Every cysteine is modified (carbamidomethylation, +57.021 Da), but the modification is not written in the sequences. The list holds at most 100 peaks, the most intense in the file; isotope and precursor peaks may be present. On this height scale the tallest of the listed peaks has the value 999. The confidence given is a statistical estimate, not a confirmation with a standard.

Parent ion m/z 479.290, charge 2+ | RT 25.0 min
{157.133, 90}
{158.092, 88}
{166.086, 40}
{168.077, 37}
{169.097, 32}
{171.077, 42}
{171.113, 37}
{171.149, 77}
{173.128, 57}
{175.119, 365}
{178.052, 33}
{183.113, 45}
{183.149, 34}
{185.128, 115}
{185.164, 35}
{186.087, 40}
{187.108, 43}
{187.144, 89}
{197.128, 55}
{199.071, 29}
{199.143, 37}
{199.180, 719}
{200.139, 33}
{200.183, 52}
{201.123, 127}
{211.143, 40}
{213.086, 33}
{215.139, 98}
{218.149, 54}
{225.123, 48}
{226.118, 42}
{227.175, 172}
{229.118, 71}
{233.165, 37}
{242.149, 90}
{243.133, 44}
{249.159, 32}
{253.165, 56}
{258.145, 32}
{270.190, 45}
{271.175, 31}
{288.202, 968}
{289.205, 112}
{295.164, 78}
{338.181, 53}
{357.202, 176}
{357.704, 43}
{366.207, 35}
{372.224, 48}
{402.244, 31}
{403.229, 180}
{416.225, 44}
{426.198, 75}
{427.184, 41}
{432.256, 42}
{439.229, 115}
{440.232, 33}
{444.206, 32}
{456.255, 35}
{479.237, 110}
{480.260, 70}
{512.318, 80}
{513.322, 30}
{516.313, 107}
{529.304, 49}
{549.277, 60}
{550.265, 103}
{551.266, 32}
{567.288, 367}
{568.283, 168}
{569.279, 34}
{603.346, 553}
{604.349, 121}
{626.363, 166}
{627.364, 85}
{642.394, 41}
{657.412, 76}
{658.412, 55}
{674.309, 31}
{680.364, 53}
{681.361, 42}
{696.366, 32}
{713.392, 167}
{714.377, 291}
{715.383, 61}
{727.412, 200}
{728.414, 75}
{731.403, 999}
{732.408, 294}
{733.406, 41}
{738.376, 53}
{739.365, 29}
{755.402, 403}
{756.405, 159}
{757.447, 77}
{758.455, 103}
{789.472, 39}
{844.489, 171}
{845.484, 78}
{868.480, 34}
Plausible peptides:
* LLQSLDIR (prob. 0.99)
Modified residues: none
Formula: C42H76N12O13
Bond coverage: 7 of 7
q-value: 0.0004
Neutral mass: 956.565 Da
Labelled peaks:
- 175.119: y1
- 288.202: y2
- 403.229: y3
- 516.313: y4
- 603.346: y5
- 731.403: y6
- 366.207: y6(2+)
- 844.489: y7
- 227.175: b2
- 158.092: y1-NH3
- 270.190: y2-H2O
- 271.175: y2-NH3
- 713.392: y6-H2O
- 714.377: y6-NH3
- 357.202: y6-H2O(2+)
- 199.180: a2
- 173.128: internal SL-CO
- 183.113: internal SL-H2O
- 201.123: internal SL
- 229.118: internal LD
- 242.149: internal LQ
- 444.206: internal QSLD
- 200.183: a2+i
- 289.205: y2+i
- 357.704: y6-H2O(2+)+i
- 604.349: y5+i
- 715.383: y6-NH3+i
- 732.408: y6+i
- 733.406: y6+2i

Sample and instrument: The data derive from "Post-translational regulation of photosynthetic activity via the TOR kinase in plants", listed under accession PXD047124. Species: Nicotiana benthamiana. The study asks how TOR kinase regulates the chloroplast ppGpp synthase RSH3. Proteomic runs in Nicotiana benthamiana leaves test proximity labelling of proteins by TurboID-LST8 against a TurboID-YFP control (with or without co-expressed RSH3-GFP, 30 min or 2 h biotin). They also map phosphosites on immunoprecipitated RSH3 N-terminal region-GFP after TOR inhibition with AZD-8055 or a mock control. Sample conditions: material: leaf; treatment: biotin labelling; extract: streptavidin enrichment of biotinylated proteins. Digest: trypsin. The spectra come from Q Exactive, and fragmentation was by HCD.